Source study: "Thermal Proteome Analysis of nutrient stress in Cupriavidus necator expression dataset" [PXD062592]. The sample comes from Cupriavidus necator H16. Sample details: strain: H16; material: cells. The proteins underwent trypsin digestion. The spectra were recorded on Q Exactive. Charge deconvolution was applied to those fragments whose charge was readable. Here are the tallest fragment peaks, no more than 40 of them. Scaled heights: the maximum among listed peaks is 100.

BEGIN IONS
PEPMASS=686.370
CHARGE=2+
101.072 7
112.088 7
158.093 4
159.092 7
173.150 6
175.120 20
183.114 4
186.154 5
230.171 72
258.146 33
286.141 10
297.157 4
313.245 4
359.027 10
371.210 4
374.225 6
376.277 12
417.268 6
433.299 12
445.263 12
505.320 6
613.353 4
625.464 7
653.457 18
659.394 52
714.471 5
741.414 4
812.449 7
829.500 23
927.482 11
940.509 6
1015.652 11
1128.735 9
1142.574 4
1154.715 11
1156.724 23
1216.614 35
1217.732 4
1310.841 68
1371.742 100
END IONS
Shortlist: {"[TMT6plex]-SGAPAQAQWAR": "very likely"}
Theoretical neutral mass: 1370.7258 Da
Share of listed intensity explained: 42%
Protein match: Aldo/keto oxidoreductase (H16_B1202, Q0K1Y1)
Location: 120-130
Precursor neutral mass: 1370.725 Da
Fragment annotation:
101.07,Imm-Q
112.09,Imm-R-17
158.09,y1-17
159.09,Imm-W
175.12,y1
230.17,cleaved tag
374.23,b2
417.27,a3
445.26,b3
613.35,b5
741.41,b6
812.45,b7
927.48,y8
940.51,b8
1371.74,parent